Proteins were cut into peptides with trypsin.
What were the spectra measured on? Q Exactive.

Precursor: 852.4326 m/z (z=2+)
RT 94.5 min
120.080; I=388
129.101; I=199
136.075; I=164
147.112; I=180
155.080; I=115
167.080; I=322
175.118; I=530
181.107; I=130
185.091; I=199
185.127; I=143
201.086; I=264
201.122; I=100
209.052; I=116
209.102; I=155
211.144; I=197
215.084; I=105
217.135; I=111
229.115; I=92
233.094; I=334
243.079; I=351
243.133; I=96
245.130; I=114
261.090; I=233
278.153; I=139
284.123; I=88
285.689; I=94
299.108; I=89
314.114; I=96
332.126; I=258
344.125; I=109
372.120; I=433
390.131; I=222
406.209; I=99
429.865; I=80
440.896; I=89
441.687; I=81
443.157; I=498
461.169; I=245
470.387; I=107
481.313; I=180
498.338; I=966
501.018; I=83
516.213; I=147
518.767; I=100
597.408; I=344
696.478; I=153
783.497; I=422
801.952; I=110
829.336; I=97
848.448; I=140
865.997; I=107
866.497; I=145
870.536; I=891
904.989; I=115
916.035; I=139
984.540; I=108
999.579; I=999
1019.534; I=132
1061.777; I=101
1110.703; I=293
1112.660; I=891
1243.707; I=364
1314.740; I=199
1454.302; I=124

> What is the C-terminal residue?
R, that is, arginine.

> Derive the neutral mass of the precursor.
Neutral mass: 1702.851 Da; formula: (m/z − 1.00728) × 2.

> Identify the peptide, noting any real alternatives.
EMEAMLESSVVPLLR (99%)

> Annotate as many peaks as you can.
175.118,y1
498.338,y4
597.408,y5
696.478,y6
783.497,y7
870.536,y8
999.579,y9
1112.660,y10
1243.707,y11
1314.740,y12
261.090,b2
390.131,b3
461.169,b4
481.313,y4-NH3
243.079,b2-H2O
372.120,b3-H2O
443.157,b4-H2O
233.094,a2
201.086,internal EA
211.144,internal PL
217.135,internal ML-CO
243.133,internal LE
245.130,internal ML
314.114,internal MEA-H2O
332.126,internal MEA

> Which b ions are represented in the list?
b2, b3 and b4.

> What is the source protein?
CinA-like protein (cinA, A0A0K2GDC1), residues 165 to 179.

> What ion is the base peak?
m/z 999.579 is due to y9, that is, the last 9 residues (ESSVVPLLR), charge 1+.

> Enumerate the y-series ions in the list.
y1, y4, y5, y6, y7, y8, y9, y10, y11 and y12.